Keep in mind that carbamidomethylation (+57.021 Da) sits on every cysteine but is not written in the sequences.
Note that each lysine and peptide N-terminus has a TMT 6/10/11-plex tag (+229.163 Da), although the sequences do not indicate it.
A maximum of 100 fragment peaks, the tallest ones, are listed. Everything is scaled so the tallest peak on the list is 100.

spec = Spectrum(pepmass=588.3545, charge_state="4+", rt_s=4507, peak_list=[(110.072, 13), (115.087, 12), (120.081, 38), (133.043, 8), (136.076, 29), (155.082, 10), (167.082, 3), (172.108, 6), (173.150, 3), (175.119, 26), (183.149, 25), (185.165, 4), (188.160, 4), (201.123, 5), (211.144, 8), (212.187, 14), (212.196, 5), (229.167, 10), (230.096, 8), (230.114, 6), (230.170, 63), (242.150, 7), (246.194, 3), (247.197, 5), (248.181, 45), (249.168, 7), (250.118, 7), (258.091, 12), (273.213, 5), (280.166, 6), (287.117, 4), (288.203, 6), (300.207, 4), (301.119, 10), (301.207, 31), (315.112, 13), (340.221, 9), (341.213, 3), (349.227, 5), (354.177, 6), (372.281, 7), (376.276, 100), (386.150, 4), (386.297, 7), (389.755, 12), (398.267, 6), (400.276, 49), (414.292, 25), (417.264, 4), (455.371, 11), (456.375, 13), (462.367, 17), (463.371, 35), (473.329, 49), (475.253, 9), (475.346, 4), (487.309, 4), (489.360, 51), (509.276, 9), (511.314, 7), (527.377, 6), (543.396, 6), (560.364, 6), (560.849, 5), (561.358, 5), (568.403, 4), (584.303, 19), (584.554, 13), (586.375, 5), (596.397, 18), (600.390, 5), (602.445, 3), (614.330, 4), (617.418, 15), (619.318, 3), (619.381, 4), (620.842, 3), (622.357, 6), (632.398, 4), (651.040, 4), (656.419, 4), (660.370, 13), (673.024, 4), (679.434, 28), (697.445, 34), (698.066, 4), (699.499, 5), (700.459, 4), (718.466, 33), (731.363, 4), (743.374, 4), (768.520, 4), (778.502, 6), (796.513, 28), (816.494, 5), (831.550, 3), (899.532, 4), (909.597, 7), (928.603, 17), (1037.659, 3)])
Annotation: y1 +K = 376.28, y2 +I = 489.36, y3 +Q = 617.42, y4 +T = 718.47, y5 +I = 831.55, y6 +P = 928.60, b1 +A = 301.21, b2 +V = 400.28, b4 +PV = 596.40, b5 +T = 697.45, b6 +V = 796.51, b7 +I = 909.60, b8 +Q = 1037.66, y3-NH3 = 600.39, y4-H2O = 700.46, b5-H2O = 679.43, b6-H2O = 778.50, a1 = 273.21, a2 = 372.28, a4 = 568.40, a6 = 768.52, int. GPC = 315.11, int. QAGP = 354.18, int. AGPC = 386.15, immonium C(cam) = 133.04, whole tag = 230.17
What it could be:
1. AVPVTVIQAGPCPITQIK | 0.99
Modified residues: only the fixed ones
Formula: C101[13C]8H186N24[15N]2O28S
Error: +1.2 ppm
Bonds covered: 13 of 17
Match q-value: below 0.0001
Protein's organism: Synechococcus elongatus

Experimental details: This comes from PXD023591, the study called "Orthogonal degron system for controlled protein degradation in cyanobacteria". The sample is from Synechococcus elongatus PCC 7942 = FACHB-805. Enzyme used for proteolysis: trypsin.